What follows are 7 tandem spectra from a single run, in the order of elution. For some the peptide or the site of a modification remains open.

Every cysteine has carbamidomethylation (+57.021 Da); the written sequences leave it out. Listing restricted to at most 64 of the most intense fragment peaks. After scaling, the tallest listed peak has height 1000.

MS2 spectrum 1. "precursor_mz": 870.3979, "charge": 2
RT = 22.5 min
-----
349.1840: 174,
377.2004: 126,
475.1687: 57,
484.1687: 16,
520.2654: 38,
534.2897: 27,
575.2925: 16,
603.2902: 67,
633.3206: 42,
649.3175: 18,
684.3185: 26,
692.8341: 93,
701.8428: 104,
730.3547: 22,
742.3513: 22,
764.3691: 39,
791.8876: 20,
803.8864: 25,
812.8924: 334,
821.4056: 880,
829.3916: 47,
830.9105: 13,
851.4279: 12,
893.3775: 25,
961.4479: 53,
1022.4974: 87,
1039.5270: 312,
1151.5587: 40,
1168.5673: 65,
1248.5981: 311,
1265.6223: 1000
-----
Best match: S(+79.97)LGHPEPLSNGRPQGN (probable)
Taxon: Homo sapiens
Measured neutral mass: 1738.781 Da
Peaks accounted for: [(742.3513, "y7"), (829.3916, "y8"), (1039.5270, "y10"), (520.2654, "y10(2+)"), (1168.5673, "y11"), (1265.6223, "y12"), (633.3206, "y12(2+)"), (701.8428, "y13(2+)"), (730.3547, "y14(2+)"), (475.1687, "b4"), (1022.4974, "y10-17"), (1248.5981, "y12-17"), (692.8341, "y13-18(2+)"), (603.2902, "b6-98"), (821.4056, "parent-98(2+)")]

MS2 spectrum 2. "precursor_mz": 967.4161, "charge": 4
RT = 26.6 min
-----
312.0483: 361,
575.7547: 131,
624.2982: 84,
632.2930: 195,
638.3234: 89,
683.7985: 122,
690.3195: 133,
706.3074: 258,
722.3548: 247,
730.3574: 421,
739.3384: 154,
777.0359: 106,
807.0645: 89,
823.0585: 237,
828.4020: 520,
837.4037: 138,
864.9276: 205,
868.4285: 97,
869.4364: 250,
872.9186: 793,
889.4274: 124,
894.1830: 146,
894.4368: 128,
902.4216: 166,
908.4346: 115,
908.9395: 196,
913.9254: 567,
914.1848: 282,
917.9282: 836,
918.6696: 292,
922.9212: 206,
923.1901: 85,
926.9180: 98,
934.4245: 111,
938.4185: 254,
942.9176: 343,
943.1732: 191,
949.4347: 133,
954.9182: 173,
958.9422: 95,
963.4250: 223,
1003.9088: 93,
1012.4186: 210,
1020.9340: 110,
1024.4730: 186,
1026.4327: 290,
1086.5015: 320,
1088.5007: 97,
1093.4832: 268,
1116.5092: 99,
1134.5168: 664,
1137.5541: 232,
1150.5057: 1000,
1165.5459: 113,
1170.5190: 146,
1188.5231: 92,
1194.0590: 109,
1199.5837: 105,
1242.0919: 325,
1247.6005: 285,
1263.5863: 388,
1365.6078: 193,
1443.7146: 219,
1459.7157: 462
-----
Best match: KTS(+79.97)IKSHMS(+79.97)GS(+79.97)PGPGGSNTAPSTPVIGGSDKPGM(+15.99)EEK (outside chance); KTS(+79.97)IKS(+79.97)HMSGS(+79.97)PGPGGSNTAPSTPVIGGSDKPGM(+15.99)EEK (outside chance); KTSIKS(+79.97)HMS(+79.97)GS(+79.97)PGPGGSNTAPSTPVIGGSDKPGM(+15.99)EEK (outside chance); KT(+79.97)SIKSHMS(+79.97)GS(+79.97)PGPGGSNTAPSTPVIGGSDKPGM(+15.99)EEK (outside chance)
These differ only in where the modification sits.
Measured neutral mass: 3865.635 Da
Peaks accounted for (top candidate): [(706.3074, "y6"), (949.4347, "y8"), (1093.4832, "y10"), (1150.5057, "y11"), (575.7547, "y11(2+)"), (1263.5863, "y12"), (632.2930, "y12(2+)"), (1459.7157, "y14"), (730.3574, "y14(2+)"), (872.9186, "y17(2+)"), (908.4346, "y18(2+)"), (1116.5092, "y23(2+)"), (777.0359, "y24(3+)"), (1242.0919, "y26(2+)"), (828.4020, "y26(3+)"), (638.3234, "b5"), (1086.5015, "y11-64"), (1199.5837, "y12-64"), (942.9176, "parent-98(4+)"), (908.9395, "y18(2+) isotope"), (943.1732, "parent-98(4+) isotope")]

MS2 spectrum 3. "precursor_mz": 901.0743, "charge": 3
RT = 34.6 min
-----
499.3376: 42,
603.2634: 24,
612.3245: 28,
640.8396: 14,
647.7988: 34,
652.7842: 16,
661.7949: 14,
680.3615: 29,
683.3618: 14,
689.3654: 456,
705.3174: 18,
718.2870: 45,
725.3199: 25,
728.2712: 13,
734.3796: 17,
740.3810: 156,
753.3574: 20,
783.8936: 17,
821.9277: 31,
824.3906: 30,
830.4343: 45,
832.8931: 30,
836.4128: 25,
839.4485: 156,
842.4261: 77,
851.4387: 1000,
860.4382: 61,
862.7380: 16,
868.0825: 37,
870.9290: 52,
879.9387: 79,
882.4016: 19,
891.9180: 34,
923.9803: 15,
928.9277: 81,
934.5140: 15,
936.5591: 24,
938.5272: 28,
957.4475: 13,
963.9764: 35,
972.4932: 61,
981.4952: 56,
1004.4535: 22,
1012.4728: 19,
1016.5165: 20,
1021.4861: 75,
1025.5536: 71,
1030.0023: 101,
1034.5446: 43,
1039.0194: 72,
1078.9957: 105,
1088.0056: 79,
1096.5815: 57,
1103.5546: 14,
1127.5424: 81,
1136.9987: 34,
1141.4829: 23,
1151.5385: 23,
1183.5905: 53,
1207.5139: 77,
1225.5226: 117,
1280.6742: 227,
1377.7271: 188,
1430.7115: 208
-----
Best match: S(+79.97)RS(+79.97)PLDKDTYPPSASVVGASVGGHR picked at isotope +1 (probable)
Taxon: Homo sapiens
Measured neutral mass: 2700.201 Da (M+1 peak)
Peaks accounted for: [(612.3245, "y6"), (683.3618, "y7"), (740.3810, "y8"), (839.4485, "y9"), (938.5272, "y10"), (1025.5536, "y11"), (1096.5815, "y12"), (1280.6742, "y14"), (640.8396, "y14(2+)"), (1377.7271, "y15"), (689.3654, "y15(2+)"), (680.3615, "y15-18(2+)"), (603.2634, "b5-98"), (718.2870, "b6-98"), (1225.5226, "b10-98"), (661.7949, "b11-98(2+)"), (882.4016, "b16-98(2+)"), (868.0825, "parent-98(3+)")]

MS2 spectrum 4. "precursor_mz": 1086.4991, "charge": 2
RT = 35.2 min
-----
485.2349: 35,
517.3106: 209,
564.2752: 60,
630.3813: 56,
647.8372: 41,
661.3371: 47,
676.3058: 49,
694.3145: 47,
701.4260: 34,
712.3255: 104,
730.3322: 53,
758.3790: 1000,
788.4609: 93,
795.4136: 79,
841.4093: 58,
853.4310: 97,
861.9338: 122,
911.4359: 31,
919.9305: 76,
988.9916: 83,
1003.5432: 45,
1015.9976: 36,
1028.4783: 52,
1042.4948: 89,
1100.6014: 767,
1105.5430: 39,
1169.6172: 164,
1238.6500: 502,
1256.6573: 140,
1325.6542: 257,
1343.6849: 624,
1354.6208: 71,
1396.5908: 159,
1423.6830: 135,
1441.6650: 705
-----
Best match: TGSSPNSVSSS(+79.97)PTNSAITQLR picked at isotope +1 (probable)
Taxon: Homo sapiens
Measured neutral mass: 2170.984 Da (M+1 peak)
Peaks accounted for: [(517.3106, "y4"), (630.3813, "y5"), (701.4260, "y6"), (788.4609, "y7"), (1003.5432, "y9"), (1100.6014, "y10"), (1354.6208, "y12"), (1441.6650, "y13"), (919.9305, "y17(2+)"), (730.3322, "b8"), (1169.6172, "y11-98"), (1256.6573, "y12-98"), (1343.6849, "y13-98"), (1423.6830, "y13-18"), (911.4359, "y17-17(2+)"), (712.3255, "b8-18"), (485.2349, "internal PNSVS")]

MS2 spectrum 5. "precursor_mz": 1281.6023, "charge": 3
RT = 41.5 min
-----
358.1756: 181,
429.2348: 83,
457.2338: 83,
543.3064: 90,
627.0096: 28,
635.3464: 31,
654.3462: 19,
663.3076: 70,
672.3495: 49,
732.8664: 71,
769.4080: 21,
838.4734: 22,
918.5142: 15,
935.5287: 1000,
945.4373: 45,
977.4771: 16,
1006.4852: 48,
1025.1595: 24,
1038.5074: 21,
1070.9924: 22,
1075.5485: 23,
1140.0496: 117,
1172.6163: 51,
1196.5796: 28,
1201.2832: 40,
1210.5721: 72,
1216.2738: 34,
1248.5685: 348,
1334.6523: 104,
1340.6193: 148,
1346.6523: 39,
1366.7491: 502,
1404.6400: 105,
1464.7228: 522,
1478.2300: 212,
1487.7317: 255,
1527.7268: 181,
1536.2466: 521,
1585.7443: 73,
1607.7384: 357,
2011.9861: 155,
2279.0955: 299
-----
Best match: LEDVSKPPAYAYPATPSSHPTS(+79.97)PPPAS(+79.97)PPPTPGITR picked at isotope +2 (probable)
Taxon: Homo sapiens
Measured neutral mass: 3841.785 Da (M+2 peak)
Peaks accounted for: [(838.4734, "y8"), (935.5287, "y9"), (1464.7228, "y14"), (732.8664, "y14(2+)"), (1070.9924, "y20(2+)"), (457.2338, "b4"), (672.3495, "b6"), (769.4080, "b7"), (1334.6523, "b12"), (2011.9861, "b19"), (1006.4852, "b19(2+)"), (918.5142, "y9-17"), (635.3464, "y13-98(2+)"), (1366.7491, "y14-98"), (1487.7317, "y29-98(2+)"), (1536.2466, "y30-98(2+)"), (654.3462, "b6-18"), (2279.0955, "b22-98"), (1140.0496, "b22-98(2+)"), (1404.6400, "b27-98(2+)"), (429.2348, "a4")]

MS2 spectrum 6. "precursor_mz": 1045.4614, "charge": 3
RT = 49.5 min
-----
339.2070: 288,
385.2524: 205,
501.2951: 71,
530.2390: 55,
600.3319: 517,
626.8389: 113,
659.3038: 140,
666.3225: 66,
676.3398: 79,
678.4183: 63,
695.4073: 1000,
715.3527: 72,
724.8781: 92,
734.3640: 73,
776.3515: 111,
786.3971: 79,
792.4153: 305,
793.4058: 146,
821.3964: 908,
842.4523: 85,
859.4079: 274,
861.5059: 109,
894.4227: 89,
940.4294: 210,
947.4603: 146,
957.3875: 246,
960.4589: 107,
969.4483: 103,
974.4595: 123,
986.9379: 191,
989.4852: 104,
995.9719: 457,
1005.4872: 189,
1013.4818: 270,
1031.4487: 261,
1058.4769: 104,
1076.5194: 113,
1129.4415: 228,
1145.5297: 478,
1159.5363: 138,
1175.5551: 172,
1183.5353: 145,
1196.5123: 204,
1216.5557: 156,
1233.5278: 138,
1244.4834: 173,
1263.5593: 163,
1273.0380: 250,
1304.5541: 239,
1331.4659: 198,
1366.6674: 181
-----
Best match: KYSDVEVPASVTGYSFASDGDSGTCS(+79.97)PLR picked at isotope +2 (favoured); KYSDVEVPASVTGYSFASDGDSGT(+79.97)CSPLR picked at isotope +2 (outside chance)
These differ only in where the modification sits.
Taxon: Homo sapiens
Measured neutral mass: 3133.362 Da (M+2 peak)
Peaks accounted for (top candidate): [(385.2524, "y3"), (957.3875, "y8"), (1129.4415, "y10"), (1331.4659, "y12"), (821.3964, "b7"), (989.4852, "b9"), (1076.5194, "b10"), (715.3527, "y6-98"), (859.4079, "y8-98"), (1031.4487, "y10-98"), (1233.5278, "y12-98"), (1304.5541, "y13-98"), (793.4058, "a7")]

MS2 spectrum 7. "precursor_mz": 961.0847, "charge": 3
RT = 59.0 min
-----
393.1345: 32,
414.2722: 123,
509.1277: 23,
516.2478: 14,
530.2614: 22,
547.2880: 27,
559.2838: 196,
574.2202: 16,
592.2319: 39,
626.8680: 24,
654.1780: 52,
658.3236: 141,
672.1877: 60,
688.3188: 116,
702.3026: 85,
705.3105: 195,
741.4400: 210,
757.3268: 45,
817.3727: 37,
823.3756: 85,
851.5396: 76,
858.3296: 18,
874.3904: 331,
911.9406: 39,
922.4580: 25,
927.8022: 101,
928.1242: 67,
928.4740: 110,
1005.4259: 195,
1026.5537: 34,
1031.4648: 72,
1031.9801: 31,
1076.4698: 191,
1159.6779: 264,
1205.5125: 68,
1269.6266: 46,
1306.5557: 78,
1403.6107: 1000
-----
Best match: EES(+79.97)TYLPLTSM(+15.99)QPTEAMGEEPSRAE picked at isotope +2 (favoured); EEST(+79.97)YLPLTSM(+15.99)QPTEAMGEEPSRAE picked at isotope +2 (outside chance)
These differ only in where the modification sits.
Taxon: Homo sapiens
Measured neutral mass: 2880.232 Da (M+2 peak)
Peaks accounted for (top candidate): [(559.2838, "y5"), (688.3188, "y6"), (817.3727, "y7"), (874.3904, "y8"), (1005.4259, "y9"), (1076.4698, "y10"), (1205.5125, "y11"), (1306.5557, "y12"), (1403.6107, "y13"), (702.3026, "y13(2+)"), (757.3268, "y14-18(2+)"), (509.1277, "b4-18"), (592.2319, "b5-98"), (672.1877, "b5-18"), (705.3105, "b6-98")]

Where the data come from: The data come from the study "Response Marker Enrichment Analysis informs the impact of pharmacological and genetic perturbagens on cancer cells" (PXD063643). Sample source (organism): Homo sapiens. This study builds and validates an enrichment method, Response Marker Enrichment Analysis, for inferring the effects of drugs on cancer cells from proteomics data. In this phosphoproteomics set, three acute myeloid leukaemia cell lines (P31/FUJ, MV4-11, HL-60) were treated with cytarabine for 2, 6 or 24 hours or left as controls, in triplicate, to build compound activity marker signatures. Sample conditions: strain: P31/FUJ; material: acute myeloid leukaemia cell line cells; health: acute myeloid leukaemia; treatment: cytarabine; dose: 2 µM; time: 24 h; extract: phosphopeptide enrichment (TiO2). Proteins were digested with trypsin. MS/MS acquired on Q Exactive.